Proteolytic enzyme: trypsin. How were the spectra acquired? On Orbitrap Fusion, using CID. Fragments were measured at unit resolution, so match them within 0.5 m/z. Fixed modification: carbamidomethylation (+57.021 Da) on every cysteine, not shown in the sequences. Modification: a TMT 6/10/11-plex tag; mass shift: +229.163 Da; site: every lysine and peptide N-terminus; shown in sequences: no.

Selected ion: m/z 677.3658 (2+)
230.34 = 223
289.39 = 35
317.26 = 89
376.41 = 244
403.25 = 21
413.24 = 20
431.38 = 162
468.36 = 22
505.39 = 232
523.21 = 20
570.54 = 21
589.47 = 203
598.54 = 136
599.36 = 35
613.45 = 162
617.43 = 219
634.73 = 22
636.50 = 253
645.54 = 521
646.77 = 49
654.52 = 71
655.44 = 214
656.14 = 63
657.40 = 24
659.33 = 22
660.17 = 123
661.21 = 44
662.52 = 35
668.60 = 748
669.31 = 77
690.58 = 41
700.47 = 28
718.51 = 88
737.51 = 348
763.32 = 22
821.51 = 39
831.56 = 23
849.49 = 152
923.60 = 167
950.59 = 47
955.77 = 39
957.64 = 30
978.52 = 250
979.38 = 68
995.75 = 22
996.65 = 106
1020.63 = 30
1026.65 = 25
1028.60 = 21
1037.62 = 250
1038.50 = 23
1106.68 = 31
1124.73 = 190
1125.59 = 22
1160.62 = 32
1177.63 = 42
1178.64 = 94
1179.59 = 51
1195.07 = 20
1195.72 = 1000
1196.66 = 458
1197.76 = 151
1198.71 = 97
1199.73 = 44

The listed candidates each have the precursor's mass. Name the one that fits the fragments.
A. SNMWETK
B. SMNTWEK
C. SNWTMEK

Result: C, SNWTMEK. Matched b and y ions: 6 for A, 6 for B and 12 for C.

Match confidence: secure, 99%
Interpreted peaks: 289.39: a1, 317.26: b1, 376.41: y1, 403.25: a2, 413.24: b2-H2O, 431.38: b2, 505.39: y2, 589.47: a3, 617.43: b3, 636.50: y3, 668.60: parent-H2O²⁺, 700.47: b4-H2O, 718.51: b4, 737.51: y4, 821.51: a5, 831.56: b5-H2O, 849.49: b5, 923.60: y5, 950.59: a6, 978.52: b6, 979.38: b6+i, 1020.63: y6-NH3, 1037.62: y6, 1038.50: y6+i